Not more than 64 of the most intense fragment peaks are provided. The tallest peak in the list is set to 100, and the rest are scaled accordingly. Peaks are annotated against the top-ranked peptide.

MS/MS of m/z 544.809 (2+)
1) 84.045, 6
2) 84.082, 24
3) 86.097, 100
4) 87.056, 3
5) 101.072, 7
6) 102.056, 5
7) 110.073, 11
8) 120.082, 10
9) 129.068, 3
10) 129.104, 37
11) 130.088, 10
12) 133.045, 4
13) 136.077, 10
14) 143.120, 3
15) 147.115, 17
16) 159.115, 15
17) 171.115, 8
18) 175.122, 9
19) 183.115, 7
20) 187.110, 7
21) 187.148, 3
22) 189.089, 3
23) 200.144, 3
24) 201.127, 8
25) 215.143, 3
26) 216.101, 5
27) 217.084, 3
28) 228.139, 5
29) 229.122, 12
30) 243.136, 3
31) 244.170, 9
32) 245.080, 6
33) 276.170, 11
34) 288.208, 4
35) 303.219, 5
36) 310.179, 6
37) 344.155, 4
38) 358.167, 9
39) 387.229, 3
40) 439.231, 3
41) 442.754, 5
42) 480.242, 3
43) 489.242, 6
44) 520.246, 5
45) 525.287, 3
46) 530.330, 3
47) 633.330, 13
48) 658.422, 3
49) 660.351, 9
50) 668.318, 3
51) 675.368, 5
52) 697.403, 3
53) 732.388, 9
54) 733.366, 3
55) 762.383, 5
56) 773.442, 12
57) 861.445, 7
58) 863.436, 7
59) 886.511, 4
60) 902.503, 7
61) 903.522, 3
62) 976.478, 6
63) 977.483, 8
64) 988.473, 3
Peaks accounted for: 175.122 (y1) | 288.208 (y2) | 530.330 (y4) | 658.422 (y5) | 773.442 (y6) | 387.229 (y6²⁺) | 902.503 (y7) | 187.110 (b2) | 442.754 (y7-H2O²⁺) | 159.115 (a2) | 84.045 (imm. E-H2O) | 84.082 (imm. K-NH3) | 86.097 (imm. L/I) | 102.056 (imm. E)
Peptide: SVEDKLELR [more likely than not]

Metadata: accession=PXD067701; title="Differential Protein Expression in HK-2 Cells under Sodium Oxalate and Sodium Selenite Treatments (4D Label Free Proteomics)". Sample from Homo sapiens. The proteins underwent trypsin digestion. Setup: Q Exactive, HCD.